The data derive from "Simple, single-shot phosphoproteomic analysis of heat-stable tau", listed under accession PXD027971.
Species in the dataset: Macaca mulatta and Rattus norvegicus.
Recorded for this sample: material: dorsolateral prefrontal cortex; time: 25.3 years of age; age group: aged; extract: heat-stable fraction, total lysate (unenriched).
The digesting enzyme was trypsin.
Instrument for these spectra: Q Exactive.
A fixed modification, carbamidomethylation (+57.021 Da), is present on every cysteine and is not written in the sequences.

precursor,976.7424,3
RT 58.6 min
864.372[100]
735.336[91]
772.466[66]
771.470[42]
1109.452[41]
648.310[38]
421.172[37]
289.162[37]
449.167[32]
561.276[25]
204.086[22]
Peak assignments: 864.372 = y9 | 735.336 = y8 | 1109.452 = y11 | 648.310 = y7 | 421.172 = a4 | 289.162 = y3 | 449.167 = b4 | 561.276 = y6
Sequence: [Gln->pyro-Glu]-QSSYGQQPYNNQGQQQNMESSGSQGGR
Reliability: 0.90
Alternatives: none in contention
Mods: cyclisation to pyroglutamate on the N-terminus
Molecular formula: C116H174N40O48S
Calculated mass: 2927.2125 Da
Error: -2.4 ppm
Cleavages seen: 7 of 26
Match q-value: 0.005
Neutral mass: 2927.205 Da